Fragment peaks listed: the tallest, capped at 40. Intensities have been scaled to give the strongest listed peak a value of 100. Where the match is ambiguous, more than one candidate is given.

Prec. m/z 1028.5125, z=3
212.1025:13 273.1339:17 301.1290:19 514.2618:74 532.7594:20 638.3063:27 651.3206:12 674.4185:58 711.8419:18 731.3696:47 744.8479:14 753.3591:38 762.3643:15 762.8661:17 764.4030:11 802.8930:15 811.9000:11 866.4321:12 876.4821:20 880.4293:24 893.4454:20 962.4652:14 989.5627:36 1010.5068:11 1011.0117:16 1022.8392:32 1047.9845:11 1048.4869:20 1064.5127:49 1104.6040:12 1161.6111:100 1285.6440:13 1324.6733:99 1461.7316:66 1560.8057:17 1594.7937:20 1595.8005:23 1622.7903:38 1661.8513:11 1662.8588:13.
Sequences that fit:
- ERIDHLEGNPNFTVHYGDLSDSLSLVR, probability 98%
Mods: none; Chemical formula: C134H207N39O45; Calculated mass: 3082.5108 Da; Intensity explained: 95%; Cleavages seen: 14 of 26; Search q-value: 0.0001; Residues the ladder does not order: E1-D4, G8-N9, P10-N11, G17-D18, S20-D21, S22-R27
Peak assignments:
| m/z | ion |
|---|---|
| 212.1025 | internal NP |
| 273.1339 | internal HY-CO |
| 301.1290 | internal HY |
| 514.2618 | b(4) |
| 532.7594 | b(9)++ |
| 638.3063 | b(11)++ |
| 651.3206 | b(5) |
| 674.4185 | y(6) |
| 711.8419 | b(12)++ |
| 731.3696 | y(13)++ |
| 753.3591 | b(13)-H2O++ |
| 762.3643 | b(13)++ |
| 762.8661 | b(13)++ isotope |
| 764.4030 | b(6) |
| 802.8930 | b(14)-H2O++ |
| 811.9000 | b(14)++ |
| 876.4821 | y(8) |
| 880.4293 | b(15)++ |
| 893.4454 | b(7) |
| 989.5627 | y(9) |
| 1010.5068 | y(18)++ |
| 1011.0117 | y(18)++ isotope |
| 1022.8392 | parent-NH3+++ |
| 1047.9845 | b(18)++ |
| 1048.4869 | b(18)++ isotope |
| 1064.5127 | b(9) |
| 1161.6111 | y(11) |
| 1285.6440 | y(23)++ |
| 1324.6733 | y(12) |
| 1461.7316 | y(13) |
| 1560.8057 | y(14) |
| 1594.7937 | a(14) |
| 1595.8005 | a(14) isotope |
| 1622.7903 | b(14) |
| 1661.8513 | y(15) |
| 1662.8588 | y(15) isotope |

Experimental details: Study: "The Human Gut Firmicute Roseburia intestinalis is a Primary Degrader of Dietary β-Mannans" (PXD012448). The origin of the sample is Roseburia intestinalis L1-82. Recorded for this sample: strain: L1-82; genome: PRJNA30005; medium: YCFA with 0.5% glucose; time: mid-exponential phase. Protein cleavage by trypsin. How were the spectra acquired? On Q Exactive, using HCD.